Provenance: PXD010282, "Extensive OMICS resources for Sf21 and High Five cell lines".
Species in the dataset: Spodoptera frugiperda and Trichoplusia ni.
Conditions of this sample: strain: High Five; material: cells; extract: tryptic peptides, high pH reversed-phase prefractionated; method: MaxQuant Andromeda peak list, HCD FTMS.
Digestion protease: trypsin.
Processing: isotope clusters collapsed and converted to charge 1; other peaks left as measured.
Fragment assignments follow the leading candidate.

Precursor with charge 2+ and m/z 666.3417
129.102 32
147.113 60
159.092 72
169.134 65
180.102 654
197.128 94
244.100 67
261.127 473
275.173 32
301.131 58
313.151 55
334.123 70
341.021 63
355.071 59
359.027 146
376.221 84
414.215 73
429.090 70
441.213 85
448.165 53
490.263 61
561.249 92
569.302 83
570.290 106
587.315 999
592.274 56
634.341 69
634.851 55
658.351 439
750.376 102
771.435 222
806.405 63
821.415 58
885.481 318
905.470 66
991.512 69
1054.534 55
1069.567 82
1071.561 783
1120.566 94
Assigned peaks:
y1-H2O: 129.102
y1: 147.113
immonium W: 159.092
b2-CH4SO: 197.128
b2: 261.127
y2: 275.173
int WN: 301.131
int PNT: 313.151
int M(ox)W: 334.123
y3: 376.221
int WNL: 414.215
int PNTQ: 441.213
int M(ox)WN: 448.165
y4: 490.263
b4: 561.249
y5-H2O: 569.302
y5-NH3: 570.290
y5: 587.315
precursor-CH4SO^2: 634.341
y6: 658.351
y7: 771.435
y8: 885.481
y9-NH3: 1054.534
y9: 1071.561
Candidates, best first: {"IM(ox)WNLAPNTQK": "99%"}
Modifications: oxidation on M2
Calculated mass: 1330.6704 Da
Matched intensity: 72%
Bonds covered: 9 of 10
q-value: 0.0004
Source protein: Transmembrane emp24 domain-containing protein bai isoform X1 (LOC113492483, A0A7E5VBT6)
Protein's organism: Trichoplusia ni
Precursor neutral mass: 1330.669 Da
Specificity: one end was not made by the enzyme
Residues whose order the peaks leave open: I1-M2